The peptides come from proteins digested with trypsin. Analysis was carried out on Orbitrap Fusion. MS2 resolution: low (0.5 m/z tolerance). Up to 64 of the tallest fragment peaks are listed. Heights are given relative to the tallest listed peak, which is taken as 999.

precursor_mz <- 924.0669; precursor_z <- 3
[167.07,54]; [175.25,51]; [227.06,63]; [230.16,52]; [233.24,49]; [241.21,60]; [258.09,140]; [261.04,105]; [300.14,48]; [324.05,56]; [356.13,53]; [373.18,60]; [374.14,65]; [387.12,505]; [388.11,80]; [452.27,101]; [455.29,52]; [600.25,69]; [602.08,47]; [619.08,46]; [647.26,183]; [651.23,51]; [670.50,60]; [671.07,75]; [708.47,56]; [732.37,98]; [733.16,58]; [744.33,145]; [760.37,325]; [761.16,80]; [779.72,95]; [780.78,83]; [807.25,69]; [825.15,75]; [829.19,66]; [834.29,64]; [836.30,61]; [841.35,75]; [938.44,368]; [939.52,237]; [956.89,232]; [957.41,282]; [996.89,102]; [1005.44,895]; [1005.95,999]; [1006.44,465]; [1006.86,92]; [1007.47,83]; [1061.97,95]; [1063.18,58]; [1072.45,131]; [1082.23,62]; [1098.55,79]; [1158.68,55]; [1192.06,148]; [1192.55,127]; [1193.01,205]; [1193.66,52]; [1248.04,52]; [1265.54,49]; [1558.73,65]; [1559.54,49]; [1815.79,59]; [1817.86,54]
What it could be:
  C(+57.02)PEPYLPPPC(+57.02)PPEHC(+57.02)PPPPC(+57.02)QDK as its M+1 isotope 0.90
Modified residues: carbamidomethylation on C1, carbamidomethylation on C10, carbamidomethylation on C15 and carbamidomethylation on C20
Matched intensity: 48%
Precursor neutral mass: 2769.179 Da (M+1 peak)
Peaks accounted for:
[167.07,54] (none); [175.25,51] (none); [227.06,63] (none); [230.16,52] (a_2); [233.24,49] (none); [241.21,60] (none); [258.09,140] (b_2); [261.04,105] (none); [300.14,48] (none); [324.05,56] (none); [356.13,53] (none); [373.18,60] (none); [374.14,65] (none); [387.12,505] (b_3); [388.11,80] (b_3 isotope); [452.27,101] (none); [455.29,52] (none); [600.25,69] (none); [602.08,47] (none); [619.08,46] (none); [647.26,183] (y_5 or b_5); [651.23,51] (none); [670.50,60] (none); [671.07,75] (none); [708.47,56] (none); [732.37,98] (a_6); [733.16,58] (none); [744.33,145] (y_6); [760.37,325] (b_6); [761.16,80] (none); [779.72,95] (y_13²⁺); [780.78,83] (none); [807.25,69] (none); [825.15,75] (none); [829.19,66] (none); [834.29,64] (none); [836.30,61] (b_14²⁺); [841.35,75] (y_7); [938.44,368] (y_8); [939.52,237] (y_8 isotope); [956.89,232] (none); [957.41,282] (y_16²⁺); [996.89,102] (y_17-NH3²⁺ or y_17-H2O²⁺); [1005.44,895] (y_17²⁺); [1005.95,999] (none); [1006.44,465] (none); [1006.86,92] (none); [1007.47,83] (none); [1061.97,95] (b_18²⁺ or y_18²⁺); [1063.18,58] (none); [1072.45,131] (none); [1082.23,62] (none); [1098.55,79] (y_9); [1158.68,55] (none); [1192.06,148] (y_20²⁺); [1192.55,127] (none); [1193.01,205] (none); [1193.66,52] (none); [1248.04,52] (none); [1265.54,49] (none); [1558.73,65] (y_13); [1559.54,49] (y_13 isotope); [1815.79,59] (y_15); [1817.86,54] (none)